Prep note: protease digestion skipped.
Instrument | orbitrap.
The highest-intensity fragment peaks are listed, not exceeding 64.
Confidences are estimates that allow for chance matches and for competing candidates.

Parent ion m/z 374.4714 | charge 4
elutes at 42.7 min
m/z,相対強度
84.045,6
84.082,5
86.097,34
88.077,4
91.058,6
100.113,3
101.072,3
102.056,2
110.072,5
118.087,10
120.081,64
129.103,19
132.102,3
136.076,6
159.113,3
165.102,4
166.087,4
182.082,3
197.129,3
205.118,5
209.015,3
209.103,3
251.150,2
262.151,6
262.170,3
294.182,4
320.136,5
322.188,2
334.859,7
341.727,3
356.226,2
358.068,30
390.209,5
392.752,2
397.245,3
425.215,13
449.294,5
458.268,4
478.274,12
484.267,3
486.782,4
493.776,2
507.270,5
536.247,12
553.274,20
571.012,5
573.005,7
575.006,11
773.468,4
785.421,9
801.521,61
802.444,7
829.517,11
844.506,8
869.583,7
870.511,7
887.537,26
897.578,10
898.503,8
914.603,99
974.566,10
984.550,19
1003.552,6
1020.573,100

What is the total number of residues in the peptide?
Its length is 11 residues.

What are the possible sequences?
#1 RRIKQFLQSRY, probability 0.99

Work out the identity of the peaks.
182.082 y_1; 425.215 y_3; 553.274 y_4; 341.727 b_5²⁺; 829.517 b_6; 536.247 y_4-NH3; 801.521 a_6; 84.045 immonium Q-NH3; 84.082 immonium K-NH3; 86.097 immonium L/I; 101.072 immonium Q; 120.081 immonium F; 136.076 immonium Y

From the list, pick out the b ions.
b5 and b6.